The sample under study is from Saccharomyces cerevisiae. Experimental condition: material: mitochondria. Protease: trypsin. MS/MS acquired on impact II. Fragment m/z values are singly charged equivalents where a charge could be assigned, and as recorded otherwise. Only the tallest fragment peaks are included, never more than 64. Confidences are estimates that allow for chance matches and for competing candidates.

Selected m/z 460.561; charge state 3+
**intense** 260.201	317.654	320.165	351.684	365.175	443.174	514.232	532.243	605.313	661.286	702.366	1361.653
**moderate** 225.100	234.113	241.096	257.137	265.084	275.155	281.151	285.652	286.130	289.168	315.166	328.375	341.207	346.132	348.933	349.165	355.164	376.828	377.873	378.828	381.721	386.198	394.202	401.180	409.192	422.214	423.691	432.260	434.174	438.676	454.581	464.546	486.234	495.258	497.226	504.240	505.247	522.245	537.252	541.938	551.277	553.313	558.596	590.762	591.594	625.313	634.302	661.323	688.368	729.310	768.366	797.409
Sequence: QEKYEPSEEIK
Confidence: good, 90%
Other contenders: none close
PTMs: none
Elemental formula: C60H94N14O23
Theoretical neutral mass: 1378.6616 Da
Protein match: ATP-dependent RNA helicase MSS116, mitochondrial (MSS116, P15424)
Neutral mass: 1378.661 Da
Order taken from the database: Q1-K3, Y4-E5, S7-E9, I10-K11
Ions assigned:
ion	m/z
y2	260.201
y6^2+	351.684
b3	386.198
int EPSE	443.174
b4-NH3	532.243
y5	605.313
b5-NH3	661.286
y6	702.366